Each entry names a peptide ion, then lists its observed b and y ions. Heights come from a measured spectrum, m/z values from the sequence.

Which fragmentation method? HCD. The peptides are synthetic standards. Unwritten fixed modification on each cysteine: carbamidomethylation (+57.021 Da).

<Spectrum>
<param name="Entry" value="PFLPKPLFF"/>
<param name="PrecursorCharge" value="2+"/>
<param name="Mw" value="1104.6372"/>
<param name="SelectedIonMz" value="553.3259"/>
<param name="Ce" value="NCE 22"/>
<mz>166.086 245.128 313.155 358.213 397.252 431.265 455.265 470.786 523.292 583.360 651.386 748.439 793.497 861.523 940.565 1008.592</mz>
<int>16 67 10 58 2 3 1 25 11 9 3 100 9 48 16 13</int>
<ion>"y1" "b2" "y2" "b3" "b7++" "y7++" "b4" "b8++" "y4" "b5" "y5" "y6" "b7" "y7" "b8" "y8"</ion>
</Spectrum>

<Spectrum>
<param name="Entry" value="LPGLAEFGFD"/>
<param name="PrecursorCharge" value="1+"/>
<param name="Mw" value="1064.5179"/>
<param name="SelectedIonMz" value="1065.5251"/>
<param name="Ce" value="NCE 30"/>
<mz>211.144 268.166 381.250 452.287 485.203 581.329 728.398 932.488 952.441</mz>
<int>18 100 24 42 19 54 34 17 56</int>
<ion>"b2" "b3" "b4" "b5" "y4" "b6" "b7" "b9" "y9"</ion>
</Spectrum>

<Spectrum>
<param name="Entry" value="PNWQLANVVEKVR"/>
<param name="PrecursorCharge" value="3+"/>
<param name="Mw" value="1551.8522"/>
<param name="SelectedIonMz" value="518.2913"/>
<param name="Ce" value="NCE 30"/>
<mz>175.119 212.103 274.187 315.700 365.235 398.182 402.282 422.256 457.775 514.317 526.241 531.325 578.346 630.393 639.325 640.343 671.385 710.362 728.407 729.462 824.405 843.505 914.542 923.473 1027.626 1155.684</mz>
<int>15 49 10 18 10 17 24 14 16 32 40 83 22 100 30 9 59 21 48 22 36 40 29 15 21 8</int>
<ion>"y1" "b2" "y2" "y5++" "y6++" "b3" "y3" "y7++" "y8++" "y9++" "b4" "y4" "y10++" "y5" "b5" "b11++" "y11++" "b6" "y12++" "y6" "b7" "y7" "y8" "b8" "y9" "y10"</ion>
</Spectrum>

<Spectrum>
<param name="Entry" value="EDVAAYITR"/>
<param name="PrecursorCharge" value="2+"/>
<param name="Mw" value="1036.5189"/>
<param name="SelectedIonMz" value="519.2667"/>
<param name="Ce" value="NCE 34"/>
<mz>175.119 245.077 276.167 276.661 344.145 389.251 415.182 552.314 623.351 694.388 793.457 908.484</mz>
<int>13 47 14 2 10 27 2 66 87 100 24 5</int>
<ion>"y1" "b2" "y2" "y4++" "b3" "y3" "b4" "y4" "y5" "y6" "y7" "y8"</ion>
</Spectrum>

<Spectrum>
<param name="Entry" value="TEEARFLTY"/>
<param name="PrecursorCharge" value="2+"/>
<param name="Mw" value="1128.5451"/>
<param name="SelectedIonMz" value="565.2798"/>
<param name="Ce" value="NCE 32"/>
<mz>182.081 231.098 283.129 360.140 367.677 431.177 587.278 699.382 734.347 770.420 847.431 899.462 948.479 1028.505</mz>
<int>41 31 30 3 5 2 12 8 19 26 41 100 20 10</int>
<ion>"y1" "b2" "y2" "b3" "b6++" "b4" "b5" "y5" "b6" "y6" "b7" "y7" "b8" "y8"</ion>
</Spectrum>

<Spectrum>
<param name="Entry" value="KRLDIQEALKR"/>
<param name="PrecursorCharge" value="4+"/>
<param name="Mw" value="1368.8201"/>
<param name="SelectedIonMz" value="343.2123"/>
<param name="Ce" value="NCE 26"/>
<mz>175.119 208.653 244.171 257.161 303.214 308.692 313.703 372.722 377.732 414.582 416.298 429.264 442.253 486.777 487.335 513.314 543.319 616.378 626.398 744.436</mz>
<int>40 13 60 13 93 13 20 40 13 87 100 53 13 27 47 13 20 47 13 20</int>
<ion>"y1" "y3++" "y4++" "b4++" "y2" "y5++" "b5++" "y6++" "b6++" "y10+++" "y3" "y7++" "b7++" "y8++" "y4" "b4" "y9++" "y5" "b5" "y6"</ion>
</Spectrum>

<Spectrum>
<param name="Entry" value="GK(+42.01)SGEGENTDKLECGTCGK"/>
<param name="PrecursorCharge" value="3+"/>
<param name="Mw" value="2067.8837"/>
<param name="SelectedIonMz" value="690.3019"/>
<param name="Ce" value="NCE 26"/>
<mz>228.134 315.166 364.165 682.265 691.806 756.327 784.838 811.307 849.359 877.870 921.386 924.391</mz>
<int>21 7 1 3 2 2 13 3 4 25 100 1</int>
<ion>"b2" "b3" "y3" "y6" "y12++" "y13++" "y14++" "y7" "y15++" "y16++" "y17++" "y8"</ion>
</Spectrum>

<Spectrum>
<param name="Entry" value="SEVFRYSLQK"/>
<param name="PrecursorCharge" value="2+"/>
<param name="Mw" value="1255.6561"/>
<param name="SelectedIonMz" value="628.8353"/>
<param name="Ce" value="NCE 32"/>
<mz>147.113 217.082 275.171 316.150 388.255 435.211 463.219 471.264 475.287 491.753 520.798 555.783 585.319 619.320 638.351 782.383 794.452 869.415 941.520 982.499 1040.589 1110.558</mz>
<int>64 84 22 18 7 7 2 6 7 2 34 3 10 20 8 11 9 40 30 100 26 69</int>
<ion>"y1" "b2" "y2" "b3" "y3" "b7++" "b4" "y7++" "y4" "b8++" "y8++" "b9++" "y9++" "b5" "y5" "b6" "y6" "b7" "y7" "b8" "y8" "b9"</ion>
</Spectrum>

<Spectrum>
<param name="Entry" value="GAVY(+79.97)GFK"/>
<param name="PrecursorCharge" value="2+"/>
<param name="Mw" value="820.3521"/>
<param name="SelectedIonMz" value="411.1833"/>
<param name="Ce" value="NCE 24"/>
<mz>129.066 147.113 228.134 294.181 347.154 351.203 382.673 471.164 594.232 693.301</mz>
<int>25 8 8 6 73 20 18 3 100 93</int>
<ion>"b2" "y1" "b3" "y2" "y5++" "y3" "y6++" "b4" "y4" "y5"</ion>
</Spectrum>

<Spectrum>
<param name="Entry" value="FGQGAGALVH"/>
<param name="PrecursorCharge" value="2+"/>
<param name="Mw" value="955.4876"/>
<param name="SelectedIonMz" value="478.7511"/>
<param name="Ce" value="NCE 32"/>
<mz>156.077 205.097 255.145 284.166 333.156 368.229 390.177 439.266 496.288 567.325 624.346 801.425 809.426</mz>
<int>100 15 28 2 8 8 2 7 24 10 35 3 19</int>
<ion>"y1" "b2" "y2" "y6++" "b3" "y3" "b4" "y4" "y5" "y6" "y7" "b9" "y9"</ion>
</Spectrum>

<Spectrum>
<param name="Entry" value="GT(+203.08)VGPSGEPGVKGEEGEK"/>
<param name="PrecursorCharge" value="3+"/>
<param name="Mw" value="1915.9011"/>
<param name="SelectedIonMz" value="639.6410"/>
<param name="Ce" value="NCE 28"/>
<mz>147.113 333.177 462.219 515.264 608.296 648.284 651.812 700.339 728.849 776.378 778.384 932.468 1029.521 1158.564 1215.585 1302.617 1399.670 1456.691</mz>
<int>4 8 6 7 4 10 4 54 100 8 33 2 43 2 5 2 8 6</int>
<ion>"y1" "y3" "y4" "y10++" "y12++" "y6" "y13++" "y14++" "y15++" "y7" "y16++" "y9" "y10" "y11" "y12" "y13" "y14" "y15"</ion>
</Spectrum>

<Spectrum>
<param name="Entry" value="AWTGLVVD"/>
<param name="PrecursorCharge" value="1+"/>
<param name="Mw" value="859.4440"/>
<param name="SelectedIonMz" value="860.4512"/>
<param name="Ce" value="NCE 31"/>
<mz>233.113 258.124 332.182 359.171 416.193 445.266 529.277 603.335 628.345 727.414</mz>
<int>18 56 6 18 38 2 100 5 58 12</int>
<ion>"y2" "b2" "y3" "b3" "b4" "y4" "b5" "y6" "b6" "b7"</ion>
</Spectrum>

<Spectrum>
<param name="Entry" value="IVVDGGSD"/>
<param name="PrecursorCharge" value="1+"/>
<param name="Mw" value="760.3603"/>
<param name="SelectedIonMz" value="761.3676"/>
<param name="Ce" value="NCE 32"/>
<mz>213.160 221.077 335.120 427.255 450.147 549.215</mz>
<int>100 33 18 19 26 39</int>
<ion>"b2" "y2" "y4" "b4" "y5" "y6"</ion>
</Spectrum>